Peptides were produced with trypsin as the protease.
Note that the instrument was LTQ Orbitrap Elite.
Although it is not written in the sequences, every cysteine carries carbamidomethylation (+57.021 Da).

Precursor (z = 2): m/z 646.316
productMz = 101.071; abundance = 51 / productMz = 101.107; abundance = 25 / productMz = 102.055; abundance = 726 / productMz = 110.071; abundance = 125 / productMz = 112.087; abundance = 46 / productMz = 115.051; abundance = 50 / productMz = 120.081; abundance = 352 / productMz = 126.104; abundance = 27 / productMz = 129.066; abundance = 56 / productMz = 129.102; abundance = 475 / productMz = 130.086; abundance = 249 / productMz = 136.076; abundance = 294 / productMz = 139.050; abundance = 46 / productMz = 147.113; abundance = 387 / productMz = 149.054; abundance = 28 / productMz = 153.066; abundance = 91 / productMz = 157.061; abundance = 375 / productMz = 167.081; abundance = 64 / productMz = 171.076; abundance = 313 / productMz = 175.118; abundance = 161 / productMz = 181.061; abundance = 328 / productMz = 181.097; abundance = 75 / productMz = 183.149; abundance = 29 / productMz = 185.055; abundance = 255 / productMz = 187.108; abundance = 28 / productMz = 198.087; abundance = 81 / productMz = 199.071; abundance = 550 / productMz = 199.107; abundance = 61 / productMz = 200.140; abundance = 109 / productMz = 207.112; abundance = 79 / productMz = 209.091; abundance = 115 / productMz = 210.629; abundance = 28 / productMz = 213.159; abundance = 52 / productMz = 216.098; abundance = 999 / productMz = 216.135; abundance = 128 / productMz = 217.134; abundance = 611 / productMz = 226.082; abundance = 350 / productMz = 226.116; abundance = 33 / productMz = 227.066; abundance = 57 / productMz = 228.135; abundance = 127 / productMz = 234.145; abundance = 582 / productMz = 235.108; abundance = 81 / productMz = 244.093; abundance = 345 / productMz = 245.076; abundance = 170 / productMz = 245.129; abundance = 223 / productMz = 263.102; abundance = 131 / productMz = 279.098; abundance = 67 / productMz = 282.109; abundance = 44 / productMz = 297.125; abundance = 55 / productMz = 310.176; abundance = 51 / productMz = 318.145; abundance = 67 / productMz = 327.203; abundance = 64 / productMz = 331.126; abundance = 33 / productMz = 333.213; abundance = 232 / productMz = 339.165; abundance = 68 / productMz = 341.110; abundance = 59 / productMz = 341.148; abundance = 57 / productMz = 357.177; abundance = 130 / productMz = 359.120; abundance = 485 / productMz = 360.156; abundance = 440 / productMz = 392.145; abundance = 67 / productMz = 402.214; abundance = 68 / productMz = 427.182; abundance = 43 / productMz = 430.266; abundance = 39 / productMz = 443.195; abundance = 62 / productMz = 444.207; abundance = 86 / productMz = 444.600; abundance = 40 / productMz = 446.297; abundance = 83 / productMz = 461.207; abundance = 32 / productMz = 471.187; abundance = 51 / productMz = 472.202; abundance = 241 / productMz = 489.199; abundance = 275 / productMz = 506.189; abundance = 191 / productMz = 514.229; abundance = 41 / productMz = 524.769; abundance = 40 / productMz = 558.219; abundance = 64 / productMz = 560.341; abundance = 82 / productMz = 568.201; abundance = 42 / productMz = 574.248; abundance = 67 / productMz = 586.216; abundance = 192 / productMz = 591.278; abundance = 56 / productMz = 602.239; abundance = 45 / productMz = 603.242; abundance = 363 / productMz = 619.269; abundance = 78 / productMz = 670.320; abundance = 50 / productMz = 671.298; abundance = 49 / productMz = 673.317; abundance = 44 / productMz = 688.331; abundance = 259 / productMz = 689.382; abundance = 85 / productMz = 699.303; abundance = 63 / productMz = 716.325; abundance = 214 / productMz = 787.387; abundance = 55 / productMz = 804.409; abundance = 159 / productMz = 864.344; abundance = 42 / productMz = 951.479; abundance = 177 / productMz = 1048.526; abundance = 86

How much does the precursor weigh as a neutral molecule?
1290.617 Da. Working: subtract the proton mass 1.00728 from the m/z, then multiply by 2.

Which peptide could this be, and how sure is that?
{"NEPFDENLVSK": "99%"}

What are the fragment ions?
101.107 is imm K, 102.055 is imm E, 120.081 is imm F, 129.102 is y1-H2O, 130.086 is y1-NH3, 147.113 is y1, 216.098 is a2, 216.135 is y2-H2O, 226.082 is b2-H2O, 227.066 is b2-NH3, 234.145 is y2, 244.093 is b2, 327.203 is NLV internal, 333.213 is y3, 339.165 is ENL-H2O internal, 341.110 is DEN-H2O internal, 341.148 is b3, 357.177 is ENL internal, 359.120 is DEN internal, 360.156 is PFD internal, 392.145 is FDE internal, 446.297 is y4, 471.187 is b4-NH3, 472.202 is DENL internal, 489.199 is EPFD internal, 506.189 is FDEN internal, 524.769 is y9^2, 560.341 is y5, 586.216 is b5-NH3, 603.242 is b5, 689.382 is y6, 716.325 is PFDENL internal, 787.387 is y7-NH3, 804.409 is y7, 951.479 is y8, 1048.526 is y9

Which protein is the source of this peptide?
Tegument antigen (CLF_103886, G7YAJ7, Clonorchis sinensis), residues 114 to 124.

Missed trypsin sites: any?
No.

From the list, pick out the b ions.
b2, b3 and b5.